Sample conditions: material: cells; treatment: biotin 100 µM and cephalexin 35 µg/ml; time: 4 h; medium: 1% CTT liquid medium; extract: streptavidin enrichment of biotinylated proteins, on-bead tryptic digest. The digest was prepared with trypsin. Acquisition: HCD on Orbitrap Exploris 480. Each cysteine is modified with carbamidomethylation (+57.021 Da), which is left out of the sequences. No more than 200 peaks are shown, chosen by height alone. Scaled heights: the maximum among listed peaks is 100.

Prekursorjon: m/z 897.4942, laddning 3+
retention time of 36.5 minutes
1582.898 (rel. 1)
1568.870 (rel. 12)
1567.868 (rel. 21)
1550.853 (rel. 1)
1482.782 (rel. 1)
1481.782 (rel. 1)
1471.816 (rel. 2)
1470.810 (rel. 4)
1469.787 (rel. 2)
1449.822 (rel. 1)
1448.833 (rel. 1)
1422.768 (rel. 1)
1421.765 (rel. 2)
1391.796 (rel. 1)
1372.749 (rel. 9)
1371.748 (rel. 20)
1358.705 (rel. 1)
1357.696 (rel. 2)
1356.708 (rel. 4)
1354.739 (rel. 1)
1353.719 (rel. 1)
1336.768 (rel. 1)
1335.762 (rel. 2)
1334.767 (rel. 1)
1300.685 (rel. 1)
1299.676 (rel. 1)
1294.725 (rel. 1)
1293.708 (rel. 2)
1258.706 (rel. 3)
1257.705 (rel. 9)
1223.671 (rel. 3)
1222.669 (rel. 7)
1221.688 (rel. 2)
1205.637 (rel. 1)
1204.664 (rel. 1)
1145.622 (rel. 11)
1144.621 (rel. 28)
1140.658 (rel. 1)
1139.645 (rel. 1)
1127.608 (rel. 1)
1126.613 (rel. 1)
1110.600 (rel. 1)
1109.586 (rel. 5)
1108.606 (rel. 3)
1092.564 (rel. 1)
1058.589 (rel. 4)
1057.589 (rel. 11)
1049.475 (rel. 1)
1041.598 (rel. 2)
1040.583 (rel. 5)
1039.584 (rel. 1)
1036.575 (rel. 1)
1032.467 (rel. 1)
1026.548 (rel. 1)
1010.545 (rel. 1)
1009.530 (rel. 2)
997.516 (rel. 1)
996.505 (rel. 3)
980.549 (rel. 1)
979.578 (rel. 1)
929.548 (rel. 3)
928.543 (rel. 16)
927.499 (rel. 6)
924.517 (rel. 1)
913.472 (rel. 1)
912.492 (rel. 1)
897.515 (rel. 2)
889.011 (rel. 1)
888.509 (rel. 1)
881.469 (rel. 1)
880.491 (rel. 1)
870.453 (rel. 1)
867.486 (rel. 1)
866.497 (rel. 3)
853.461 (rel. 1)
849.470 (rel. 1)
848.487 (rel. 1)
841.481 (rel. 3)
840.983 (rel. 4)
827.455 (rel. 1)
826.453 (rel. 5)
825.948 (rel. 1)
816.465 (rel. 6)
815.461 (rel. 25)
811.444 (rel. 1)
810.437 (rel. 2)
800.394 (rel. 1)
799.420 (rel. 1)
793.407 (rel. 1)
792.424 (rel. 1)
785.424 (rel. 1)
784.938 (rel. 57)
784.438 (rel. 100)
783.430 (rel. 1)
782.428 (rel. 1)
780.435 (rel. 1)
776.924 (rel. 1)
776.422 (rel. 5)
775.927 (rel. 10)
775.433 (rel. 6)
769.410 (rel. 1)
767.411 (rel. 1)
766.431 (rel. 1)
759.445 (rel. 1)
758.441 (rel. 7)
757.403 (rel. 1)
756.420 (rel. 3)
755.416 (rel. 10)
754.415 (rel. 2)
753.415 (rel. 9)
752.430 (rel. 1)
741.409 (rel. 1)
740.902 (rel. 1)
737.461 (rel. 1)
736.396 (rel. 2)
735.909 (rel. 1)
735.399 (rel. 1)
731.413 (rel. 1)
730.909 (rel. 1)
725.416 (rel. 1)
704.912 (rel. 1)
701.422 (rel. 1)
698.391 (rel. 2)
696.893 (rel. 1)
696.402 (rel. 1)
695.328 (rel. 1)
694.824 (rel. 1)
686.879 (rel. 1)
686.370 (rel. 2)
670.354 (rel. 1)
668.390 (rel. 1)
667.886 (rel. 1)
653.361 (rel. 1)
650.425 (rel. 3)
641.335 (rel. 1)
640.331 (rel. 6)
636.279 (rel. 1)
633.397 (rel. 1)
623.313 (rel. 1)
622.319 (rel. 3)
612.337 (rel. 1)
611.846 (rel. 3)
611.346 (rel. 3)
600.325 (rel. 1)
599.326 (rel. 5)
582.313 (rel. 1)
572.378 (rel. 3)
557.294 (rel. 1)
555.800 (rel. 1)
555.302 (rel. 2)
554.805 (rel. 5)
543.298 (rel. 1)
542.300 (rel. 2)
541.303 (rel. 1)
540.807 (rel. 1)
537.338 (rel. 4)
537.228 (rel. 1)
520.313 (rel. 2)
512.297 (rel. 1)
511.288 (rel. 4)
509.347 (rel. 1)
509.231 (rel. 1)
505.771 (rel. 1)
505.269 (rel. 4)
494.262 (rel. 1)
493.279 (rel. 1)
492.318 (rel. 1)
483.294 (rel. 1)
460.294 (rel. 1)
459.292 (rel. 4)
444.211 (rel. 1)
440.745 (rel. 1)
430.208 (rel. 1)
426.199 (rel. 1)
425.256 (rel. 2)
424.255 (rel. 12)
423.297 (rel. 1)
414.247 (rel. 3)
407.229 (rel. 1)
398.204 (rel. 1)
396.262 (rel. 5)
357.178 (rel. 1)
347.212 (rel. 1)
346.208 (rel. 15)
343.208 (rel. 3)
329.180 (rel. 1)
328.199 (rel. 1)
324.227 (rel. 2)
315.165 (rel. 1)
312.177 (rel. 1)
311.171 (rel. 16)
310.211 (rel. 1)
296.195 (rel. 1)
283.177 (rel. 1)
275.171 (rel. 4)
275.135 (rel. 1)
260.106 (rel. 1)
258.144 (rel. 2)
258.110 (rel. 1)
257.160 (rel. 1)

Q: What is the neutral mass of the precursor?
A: That works out to 2689.461 Da: (m/z − 1.00728) × 3.

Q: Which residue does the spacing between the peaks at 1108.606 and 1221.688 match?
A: Subtraction gives 113.082, which matches the residue mass of leucine or isoleucine (L/I) (113.084).

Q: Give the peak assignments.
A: 343.208: y3, 414.247: y4, 440.745: b9^2, 505.269: b10^2, 505.771: b10^2 isotope, 542.300: y5, 554.805: b11^2, 555.302: b11^2 isotope, 555.800: b11^2 2nd isotope, 599.326: y6, 600.325: y6 isotope, 611.346: b12^2, 611.846: b12^2 isotope, 653.361: b7, 667.886: b13^2, 668.390: b13^2 isotope, 696.402: b14^2, 698.391: y7, 735.399: y15^2, 752.430: b8, 755.416: y8, 756.420: y8 isotope, 767.411: b15-H2O^2, 825.948: b16^2, 826.453: y9, 827.455: y9 isotope, 880.491: b9, 927.499: y10, 1009.530: b10, 1010.545: y20-H2O^2, 1040.583: y11, 1108.606: b11, 1139.645: y12, 1140.658: y12 isotope, 1204.664: b12-NH3, 1221.688: b12, 1299.676: y13, 1300.685: y13 isotope, 1334.767: b13, 1335.762: b13 isotope, 1336.768: b13 2nd isotope, 1356.708: y14, 1391.796: b14, 1469.787: y15

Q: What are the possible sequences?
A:
* AGVKPEAVQEVILGCVLTAGVGQAPAR (prob. 0.99)
Likely also present: IIPVNLSELGGELIAQK/2 at m/z 897.52, with 275.171: y2, 324.227: b3, 346.208: y3, 423.297: b4, 459.292: y4, 537.338: b5, 572.378: y5, 650.425: b6, 701.422: y6, 737.461: b7, 758.441: y7, 815.461: y8, 866.497: b8, 928.543: y9, 979.578: b9, 1057.589: y10, 1144.621: y11, 1222.669: b12, 1257.705: y12, 1371.748: y13, 1448.833: b14, 1470.810: y14, 1567.868: y15